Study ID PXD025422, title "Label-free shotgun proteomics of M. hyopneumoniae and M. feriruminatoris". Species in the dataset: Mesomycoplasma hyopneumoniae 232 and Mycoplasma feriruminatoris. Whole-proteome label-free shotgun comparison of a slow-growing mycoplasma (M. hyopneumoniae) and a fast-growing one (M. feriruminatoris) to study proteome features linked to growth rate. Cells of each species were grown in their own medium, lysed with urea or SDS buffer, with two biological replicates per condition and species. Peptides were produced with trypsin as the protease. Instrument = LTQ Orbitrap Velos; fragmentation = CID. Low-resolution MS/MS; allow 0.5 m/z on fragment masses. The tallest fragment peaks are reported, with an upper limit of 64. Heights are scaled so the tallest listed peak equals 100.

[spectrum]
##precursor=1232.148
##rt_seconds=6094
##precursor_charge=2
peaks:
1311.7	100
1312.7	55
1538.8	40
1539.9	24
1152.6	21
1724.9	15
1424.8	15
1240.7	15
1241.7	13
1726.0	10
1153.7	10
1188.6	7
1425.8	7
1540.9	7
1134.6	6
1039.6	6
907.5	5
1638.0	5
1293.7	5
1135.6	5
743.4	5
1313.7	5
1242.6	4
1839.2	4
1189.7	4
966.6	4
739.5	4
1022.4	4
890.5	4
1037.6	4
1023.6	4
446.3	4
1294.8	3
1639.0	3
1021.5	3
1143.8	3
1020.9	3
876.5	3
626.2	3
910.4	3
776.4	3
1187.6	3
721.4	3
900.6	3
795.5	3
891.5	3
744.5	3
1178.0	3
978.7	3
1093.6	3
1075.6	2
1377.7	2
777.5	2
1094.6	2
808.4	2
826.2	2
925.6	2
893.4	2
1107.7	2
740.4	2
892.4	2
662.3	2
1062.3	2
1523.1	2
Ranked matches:
1) YLFSDISVNIAPNENQLVDIAK: 0.99
PTMs: none | Monoisotopic mass: 2462.2693 Da | Cleavages seen: 9 of 21 | Organism: Mesomycoplasma hyopneumoniae | Order not fixed by the main ion series: Y1-D5, P12-E14, N15-V18, D19-K22
Peak identities:
y(12): 1311.7
y(12) M+1: 1312.7
y(14): 1538.8
y(14) M+1: 1539.9
b(10): 1152.6
y(16): 1724.9
y(13): 1424.8
y(11): 1240.7
y(11) M+1: 1241.7
y(16) M+1: 1726.0
b(10) M+1: 1153.7
y(13) M+1: 1425.8
b(10)-H2O: 1134.6
b(9): 1039.6
b(8)-H2O: 907.5
y(15): 1638.0
y(12)-H2O: 1293.7
b(6): 739.5
b(9)-NH3: 1022.4
y(4): 446.3
y(15) M+1: 1639.0
b(9)-H2O: 1021.5
b(5): 626.2
b(6)-H2O: 721.4
y(8): 900.6
b(7)-H2O: 808.4
b(8): 925.6